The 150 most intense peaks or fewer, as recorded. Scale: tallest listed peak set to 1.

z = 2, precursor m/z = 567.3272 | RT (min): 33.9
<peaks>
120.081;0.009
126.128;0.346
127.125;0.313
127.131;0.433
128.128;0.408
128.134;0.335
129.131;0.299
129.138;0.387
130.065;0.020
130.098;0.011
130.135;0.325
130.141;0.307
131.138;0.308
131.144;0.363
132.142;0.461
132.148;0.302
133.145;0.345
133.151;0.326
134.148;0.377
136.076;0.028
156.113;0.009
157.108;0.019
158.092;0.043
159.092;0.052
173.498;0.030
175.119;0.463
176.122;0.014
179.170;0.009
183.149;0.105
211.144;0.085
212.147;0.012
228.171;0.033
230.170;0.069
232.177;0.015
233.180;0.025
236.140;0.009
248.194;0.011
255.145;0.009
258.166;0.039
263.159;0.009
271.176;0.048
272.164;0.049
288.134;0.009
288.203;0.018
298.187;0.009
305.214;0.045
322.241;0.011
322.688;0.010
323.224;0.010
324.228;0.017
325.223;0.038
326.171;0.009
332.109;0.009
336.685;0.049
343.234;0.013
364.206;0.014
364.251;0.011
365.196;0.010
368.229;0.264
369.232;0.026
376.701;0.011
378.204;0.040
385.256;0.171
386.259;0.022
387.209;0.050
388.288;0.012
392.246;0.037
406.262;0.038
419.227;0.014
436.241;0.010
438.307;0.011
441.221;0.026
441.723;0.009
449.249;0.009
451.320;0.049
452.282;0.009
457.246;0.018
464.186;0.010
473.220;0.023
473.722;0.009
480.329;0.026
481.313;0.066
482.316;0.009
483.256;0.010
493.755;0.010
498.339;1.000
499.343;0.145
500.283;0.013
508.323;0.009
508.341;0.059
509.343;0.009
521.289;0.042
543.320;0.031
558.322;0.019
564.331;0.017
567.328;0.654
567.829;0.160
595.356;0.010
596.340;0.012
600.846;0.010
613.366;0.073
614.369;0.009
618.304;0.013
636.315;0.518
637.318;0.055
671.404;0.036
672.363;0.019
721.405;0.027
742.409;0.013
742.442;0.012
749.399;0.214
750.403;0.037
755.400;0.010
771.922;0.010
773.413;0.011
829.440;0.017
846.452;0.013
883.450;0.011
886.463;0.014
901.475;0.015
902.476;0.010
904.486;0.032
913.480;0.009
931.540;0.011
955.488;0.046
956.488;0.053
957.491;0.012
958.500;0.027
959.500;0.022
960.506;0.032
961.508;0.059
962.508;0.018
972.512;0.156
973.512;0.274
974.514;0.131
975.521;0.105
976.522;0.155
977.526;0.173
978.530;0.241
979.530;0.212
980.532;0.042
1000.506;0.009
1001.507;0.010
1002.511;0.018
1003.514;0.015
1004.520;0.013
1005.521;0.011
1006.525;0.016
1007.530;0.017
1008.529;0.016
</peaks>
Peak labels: y1 175.119, y2 288.203, y3 385.256, y4 498.339, y5 613.366, y6 742.409, b1 392.246, b2 521.289, b3 636.315, b4 749.399, b5 846.452, y1-H2O 157.108, y1-NH3 158.092, y2-NH3 271.176, y3-NH3 368.229, y4-H2O 480.329, y4-NH3 481.313, y5-H2O 595.356, y5-NH3 596.340, b3-H2O 618.304, a1 364.251, a4 721.405, parent-H2O^2 558.322, parent^2 567.328, internal-LP-CO 183.149, internal-LP 211.144, internal-LPL 324.228, internal-DLP 326.171, cleaved tag 305.214, tag reporter 126.128, tag reporter 127.125, tag reporter 127.131, tag reporter 128.128, tag reporter 128.134, tag reporter 129.131, tag reporter 129.138, tag reporter 130.135, tag reporter 130.141, tag reporter 131.138, tag reporter 131.144, tag reporter 132.142, tag reporter 132.148, tag reporter 133.145, tag reporter 133.151, tag reporter 134.148, y1 iso1 176.122, internal-LP iso1 212.147, y3-NH3 iso1 369.232, y3 iso1 386.259, y4-NH3 iso1 482.316, y4 iso1 499.343, parent^2 iso1 567.829, y5 iso1 614.369, b3 iso1 637.318, b4 iso1 750.403
Suggested sequence: [TMTpro]-SEDLPLR - confident
PTMs: a TMTpro tag on the N-terminus; Elemental formula: C43[13C]7H85N11[15N]2O16; Monoisotopic mass: 1132.6413 Da; Mass error: -1.3 ppm; Explained intensity: 76%; Backbone bonds with an ion: 6 of 6; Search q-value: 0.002; Species: Rattus norvegicus; Precursor neutral mass: 1132.640 Da

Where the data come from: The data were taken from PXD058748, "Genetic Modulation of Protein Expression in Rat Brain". The sample analysed here came from Rattus norvegicus. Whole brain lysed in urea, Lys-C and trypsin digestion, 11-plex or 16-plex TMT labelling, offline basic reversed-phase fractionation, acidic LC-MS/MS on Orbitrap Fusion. Conditions of this sample: material: whole brain. Proteins were subjected to digestion with trypsin. Run on Orbitrap Fusion, fragmented with HCD.